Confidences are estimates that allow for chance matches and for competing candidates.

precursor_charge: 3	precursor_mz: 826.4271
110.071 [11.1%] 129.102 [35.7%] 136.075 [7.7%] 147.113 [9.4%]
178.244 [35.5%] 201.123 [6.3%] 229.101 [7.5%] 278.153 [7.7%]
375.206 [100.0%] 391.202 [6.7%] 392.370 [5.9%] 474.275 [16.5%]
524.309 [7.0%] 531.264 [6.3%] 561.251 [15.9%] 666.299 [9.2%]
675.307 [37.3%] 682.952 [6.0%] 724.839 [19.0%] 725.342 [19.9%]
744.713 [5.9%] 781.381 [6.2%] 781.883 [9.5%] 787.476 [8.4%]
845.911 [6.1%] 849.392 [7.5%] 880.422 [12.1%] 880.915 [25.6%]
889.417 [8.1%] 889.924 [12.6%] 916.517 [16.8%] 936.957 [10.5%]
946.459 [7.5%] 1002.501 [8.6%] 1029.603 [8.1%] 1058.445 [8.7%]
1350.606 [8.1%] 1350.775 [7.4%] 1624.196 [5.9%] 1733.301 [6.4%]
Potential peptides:
- KYSTMTHE[+14.0157]ELDVLESILVPMK (tentative)
- KYSTMTHEE[+14.0157]LDVLESILVPMK (tentative)
The fragments leave the site open.
Fragment ions (best match):
375.206	y3
675.307	b11^2
129.102	y1-18
725.342	b12^2+i
724.839	b12^2
916.517	y8
474.275	y4
561.251	b9^2
889.924	b15^2+i
880.422	b15-18^2
110.071	H immonium
936.957	b16-18^2
781.883	b13^2+i
147.113	y1
666.299	b11-18^2
1002.501	b17^2
787.476	y7
1029.603	y9
889.417	b15^2
136.075	Y immonium
278.153	y2
229.101	int PM
849.392	b7
201.123	int SI
781.381	b13^2
845.911	b14^2

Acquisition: Sample species: Prevotella intermedia ATCC 25611 = DSM 20706. Recorded for this sample: strain: ATCC 25611. The protease here was trypsin. The mass spectrometer used was Orbitrap Fusion Lumos, with HCD as the fragmentation method.